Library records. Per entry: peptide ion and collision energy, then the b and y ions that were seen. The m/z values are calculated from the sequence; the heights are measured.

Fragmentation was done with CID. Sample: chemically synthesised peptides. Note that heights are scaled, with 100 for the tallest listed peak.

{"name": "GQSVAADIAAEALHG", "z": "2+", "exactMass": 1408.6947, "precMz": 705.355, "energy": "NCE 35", "peaks": [[1038.521,100,"y11"],[668.336,97,"y7"],[967.484,79,"y10"],[597.299,69,"y6"],[896.447,58,"y9"],[397.219,33,"y4"],[1224.622,32,"y13"],[526.262,32,"y5"],[813.410,29,"b9"],[781.420,29,"y8"],[742.373,28,"b8"],[1013.490,22,"b11"],[667.839,22,"b14++"],[1137.590,19,"y12"],[884.447,17,"b10"],[1197.611,13,"b13"],[612.815,12,"y13++"],[514.262,11,"b6"],[326.182,11,"y3"],[629.289,10,"b7"],[372.188,8,"b4"],[676.844,7,"y14++"],[213.098,7,"y2"],[484.246,7,"y10++"],[443.225,6,"b5"],[1084.527,6,"b12"],[273.119,5,"b3"],[569.299,4,"y12++"],[391.214,1,"y8++"]]}

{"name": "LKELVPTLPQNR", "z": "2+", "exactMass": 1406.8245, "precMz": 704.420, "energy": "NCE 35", "peaks": [[825.458,100,"y7"],[583.381,51,"b5"],[924.526,12,"y8"],[514.273,11,"y4"],[1166.653,10,"y10"],[894.566,7,"b8"],[627.357,6,"y5"],[1037.610,5,"y9"],[484.313,4,"b4"],[371.229,4,"b3"],[417.220,4,"y3"],[242.186,3,"b2"],[680.434,2,"b6"],[617.364,2,"b11++"],[728.405,2,"y6"],[1119.677,1,"b10"],[781.482,1,"b7"],[1233.720,1,"b11"],[991.619,1,"b9"],[519.309,1,"y9++"],[496.313,1,"b9++"],[560.342,1,"b10++"],[413.233,1,"y7++"],[289.162,1,"y2"],[391.245,1,"b7++"],[1294.748,1,"y11"]]}

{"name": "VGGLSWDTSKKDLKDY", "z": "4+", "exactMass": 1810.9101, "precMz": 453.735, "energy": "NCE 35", "peaks": [[571.621,100,"y15+++"],[552.614,31,"y14+++"],[606.809,14,"y10++"],[549.295,8,"y9++"],[743.365,7,"y12++"],[495.912,5,"y12+++"],[699.849,4,"y11++"],[533.607,4,"y13+++"],[366.533,3,"y9+++"],[544.286,2,"b15+++"],[404.875,2,"y10+++"],[498.772,2,"y8++"],[466.902,2,"y11+++"],[157.097,1,"b2"],[653.314,1,"y5"],[425.203,1,"y3"],[425.551,1,"b12+++"],[414.235,1,"b5"],[538.287,1,"y4"],[327.161,1,"y5++"],[327.203,1,"b4"],[214.119,1,"b3"],[297.108,1,"y2"],[799.907,1,"y13++"],[182.081,1,"y1"],[580.309,1,"b11++"],[600.314,1,"b6"],[516.261,1,"b10++"],[505.944,1,"b14+++"],[715.341,1,"b7"],[391.208,1,"y6++"],[781.409,1,"y6"],[387.208,1,"b11+++"],[213.105,1,"y3++"],[637.822,1,"b12++"],[261.141,1,"y6+++"],[694.364,1,"b13++"],[758.412,1,"b14++"],[455.256,1,"y7++"],[903.421,1,"b9"],[1097.584,1,"y9"],[816.389,1,"b8"],[463.245,1,"b13+++"],[1031.516,1,"b10"]]}